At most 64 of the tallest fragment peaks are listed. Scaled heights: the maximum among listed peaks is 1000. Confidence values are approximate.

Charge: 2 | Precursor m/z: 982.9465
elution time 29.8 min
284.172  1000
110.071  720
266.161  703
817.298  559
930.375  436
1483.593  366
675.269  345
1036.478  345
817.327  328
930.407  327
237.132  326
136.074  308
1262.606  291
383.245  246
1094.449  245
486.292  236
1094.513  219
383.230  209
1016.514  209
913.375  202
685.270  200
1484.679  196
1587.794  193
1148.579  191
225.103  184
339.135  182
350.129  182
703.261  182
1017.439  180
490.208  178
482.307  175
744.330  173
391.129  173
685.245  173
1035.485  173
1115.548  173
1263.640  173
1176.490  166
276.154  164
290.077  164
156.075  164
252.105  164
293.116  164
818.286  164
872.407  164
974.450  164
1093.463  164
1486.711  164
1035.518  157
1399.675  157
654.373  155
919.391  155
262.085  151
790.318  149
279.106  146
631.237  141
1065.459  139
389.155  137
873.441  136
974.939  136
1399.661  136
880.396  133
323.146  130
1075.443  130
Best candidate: ADYESHNLYTC[+57.0215]EVVHK - firm, 99%
Theoretical neutral mass: 1963.8734 Da | Share of listed intensity explained: 49% | Bond coverage: 10 of 15 | Neutral mass: 1963.878 Da
Annotation:
- 284.172: y(2)
- 383.245: y(3)
- 482.307: y(4)
- 1035.485: y(8)
- 1148.579: y(9)
- 1262.606: y(10)
- 1399.675: y(11)
- 1486.711: y(12)
- 350.129: b(3)
- 703.261: b(6)
- 817.298: b(7)
- 930.407: b(8)
- 1093.463: b(9)
- 1483.593: b(12)
- 266.161: y(2)-H2O
- 685.270: b(6)-H2O
- 913.375: b(8)-NH3
- 1075.443: b(9)-H2O
- 1176.490: b(10)-H2O
- 675.269: a(6)
- 1065.459: a(9)
- 391.129: internal-TC[+57.0215]E
- 110.071: imm. H
- 136.074: imm. Y

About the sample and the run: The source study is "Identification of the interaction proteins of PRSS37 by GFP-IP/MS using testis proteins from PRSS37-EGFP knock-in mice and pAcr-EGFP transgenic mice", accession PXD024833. Species sampled: Mus musculus. Experimental condition: material: testis; genotype: pAcr-EGFP transgenic; extract: anti-GFP immunoprecipitation. Proteins were digested with trypsin. Run on TripleTOF 5600.